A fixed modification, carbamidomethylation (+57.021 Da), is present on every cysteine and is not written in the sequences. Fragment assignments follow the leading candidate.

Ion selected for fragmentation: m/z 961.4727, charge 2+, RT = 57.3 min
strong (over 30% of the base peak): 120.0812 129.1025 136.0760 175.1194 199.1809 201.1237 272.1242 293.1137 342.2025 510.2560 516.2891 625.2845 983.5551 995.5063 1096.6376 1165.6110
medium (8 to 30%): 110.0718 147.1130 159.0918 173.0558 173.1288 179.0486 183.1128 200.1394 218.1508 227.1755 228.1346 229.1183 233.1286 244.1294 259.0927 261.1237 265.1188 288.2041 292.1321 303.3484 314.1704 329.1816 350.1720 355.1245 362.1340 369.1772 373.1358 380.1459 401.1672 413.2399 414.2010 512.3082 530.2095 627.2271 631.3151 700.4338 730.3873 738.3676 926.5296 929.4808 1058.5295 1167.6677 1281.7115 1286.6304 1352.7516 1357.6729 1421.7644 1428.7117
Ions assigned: y1 147.1130, y2 218.1508, y4 510.2560, y5 625.2845, y6 738.3676, y9 995.5063, y11 1165.6110, b2 173.0558, b3 272.1242, b4 401.1672, b5 530.2095, y1-H2O 129.1025, y2-H2O 200.1394, y2-NH3 201.1237, y3-H2O 329.1816, b6-NH3 627.2271, a3 244.1294, int. GLG 228.1346, int. LLD 342.2025, int. EEN-H2O 355.1245, int. EEN 373.1358, int. ENLG 414.2010, Y immonium 136.0760
Top hit: DGVEENLGLGSLLDYEAK, probability 0.99
Modifications: none
Calculated monoisotopic mass: 1920.9317 Da
Mass error: -0.4 ppm
Matched intensity: 43%
Backbone bonds with an ion: 11 of 17
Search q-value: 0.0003
Measured neutral mass: 1920.931 Da
Stretches of unproven order: D1-G2, N6-L7, G8-L9, G10-L12, Y15-E16

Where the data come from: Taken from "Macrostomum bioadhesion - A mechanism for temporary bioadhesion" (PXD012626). The sample material stems from Macrostomum lignano. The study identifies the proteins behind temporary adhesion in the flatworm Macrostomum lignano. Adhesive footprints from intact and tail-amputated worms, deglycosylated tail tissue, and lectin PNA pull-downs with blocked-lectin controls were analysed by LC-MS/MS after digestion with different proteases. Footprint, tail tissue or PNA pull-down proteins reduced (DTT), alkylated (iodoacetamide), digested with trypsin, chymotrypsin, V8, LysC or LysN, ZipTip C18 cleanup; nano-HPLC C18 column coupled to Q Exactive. The sample: strain: DV1; material: tail tissue; extract: deglycosylated. Protease used: trypsin. Peptides were fragmented with HCD and the spectra were recorded on Q Exactive.